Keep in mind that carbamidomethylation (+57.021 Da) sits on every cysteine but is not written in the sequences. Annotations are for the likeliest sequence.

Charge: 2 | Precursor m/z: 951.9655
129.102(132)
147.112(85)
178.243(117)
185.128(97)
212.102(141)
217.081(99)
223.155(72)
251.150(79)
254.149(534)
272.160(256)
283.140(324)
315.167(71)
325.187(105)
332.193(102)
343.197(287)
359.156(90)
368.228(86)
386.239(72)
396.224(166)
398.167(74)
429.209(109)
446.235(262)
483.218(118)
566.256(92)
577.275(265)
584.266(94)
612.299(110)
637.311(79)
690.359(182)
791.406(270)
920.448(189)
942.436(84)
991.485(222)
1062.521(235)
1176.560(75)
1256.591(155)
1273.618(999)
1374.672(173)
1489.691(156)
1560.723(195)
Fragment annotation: 147.112 (y1), 332.193 (y3), 446.235 (y4), 577.275 (y5), 690.359 (y6), 791.406 (y7), 920.448 (y8), 991.485 (y9), 1062.521 (y10), 1176.560 (y11), 1273.618 (y12), 637.311 (y12++), 1374.672 (y13), 1489.691 (y14), 1560.723 (y15), 272.160 (b3), 343.197 (b4), 129.102 (y1-H2O), 315.167 (y3-NH3), 429.209 (y4-NH3), 1256.591 (y12-NH3), 254.149 (b3-H2O), 325.187 (b4-H2O), 396.224 (b5-H2O), 612.299 (b7-H2O), 185.128 (IA internal), 212.102 (PN internal), 217.081 (DT internal), 283.140 (PNA internal), 359.156 (AADT internal), 483.218 (PNAAE internal), 584.266 (PNAAET internal)
Putative IDs:
* GTIAADTPNAAETLMNNAK, very strong
Modifications: none
Calculated monoisotopic mass: 1901.9153 Da
Precursor error: +0.6 ppm
Intensity explained: 90%
Backbone bonds with an ion: 15 of 18
Precursor neutral mass: 1901.916 Da
Order not shown by the fragments: G1-I3, N17-A18

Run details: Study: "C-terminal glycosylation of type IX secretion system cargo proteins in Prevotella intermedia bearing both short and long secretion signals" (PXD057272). Origin (species): Prevotella intermedia ATCC 25611 = DSM 20706. The study characterises C-terminal glycosylation and signal cleavage of type IX secretion system cargo proteins in Prevotella intermedia, which carry short or long C-terminal signal domains. Membrane and outer membrane vesicle fractions were partially deglycosylated, separated by SDS-PAGE into gel segments and analysed by LC-MS/MS; culture fluid proteins below 10 kDa were analysed to locate cleavage sites. Sample details: strain: ATCC 25611; medium: brain-heart infusion and tryptic soy broth with hemin, vitamin K and cysteine; time: 24 h growth. The digesting enzyme was trypsin. Instrument of acquisition: Orbitrap Fusion Lumos.